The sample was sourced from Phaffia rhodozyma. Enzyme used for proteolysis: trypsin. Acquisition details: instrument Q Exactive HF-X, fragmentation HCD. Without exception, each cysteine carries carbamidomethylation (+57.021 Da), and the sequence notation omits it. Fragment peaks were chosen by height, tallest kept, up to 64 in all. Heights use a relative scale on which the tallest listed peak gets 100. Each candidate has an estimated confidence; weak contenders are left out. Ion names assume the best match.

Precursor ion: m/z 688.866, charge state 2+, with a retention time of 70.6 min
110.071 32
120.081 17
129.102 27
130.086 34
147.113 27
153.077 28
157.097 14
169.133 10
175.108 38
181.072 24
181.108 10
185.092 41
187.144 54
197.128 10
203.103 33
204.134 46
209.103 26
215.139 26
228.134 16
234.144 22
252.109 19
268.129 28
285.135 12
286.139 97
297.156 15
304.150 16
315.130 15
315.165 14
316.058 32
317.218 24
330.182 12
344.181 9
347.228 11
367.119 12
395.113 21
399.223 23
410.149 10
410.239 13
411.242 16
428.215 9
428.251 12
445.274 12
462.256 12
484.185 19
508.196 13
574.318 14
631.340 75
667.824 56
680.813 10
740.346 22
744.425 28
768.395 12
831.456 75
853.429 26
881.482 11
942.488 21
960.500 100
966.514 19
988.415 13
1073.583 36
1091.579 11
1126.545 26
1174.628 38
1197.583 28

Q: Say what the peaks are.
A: 147.113 -> y1 +K | 204.134 -> y2 +G | 317.218 -> y3 +I | 445.274 -> y4 +Q | 574.318 -> y5 +E | 631.340 -> y6 +G | 744.425 -> y7 +L | 831.456 -> y8 +S | 960.500 -> y9 +E | 1073.583 -> y10 +I | 1174.628 -> y11 +T | 203.103 -> b2 +TT | 304.150 -> b3 +T | 129.102 -> y1-H2O | 130.086 -> y1-NH3 | 428.251 -> y4-NH3 | 942.488 -> y9-H2O | 185.092 -> b2-H2O | 286.139 -> b3-H2O | 399.223 -> b4-H2O | 175.108 -> a2 | 187.144 -> internal TI-CO | 197.128 -> internal TI-H2O | 215.139 -> internal TI | 315.130 -> internal GEQ | 344.181 -> internal TIE | 428.215 -> internal LGEQ

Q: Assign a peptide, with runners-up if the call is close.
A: TTTIESLGEQIGK
Est. probability: 99%
Other candidates: n/a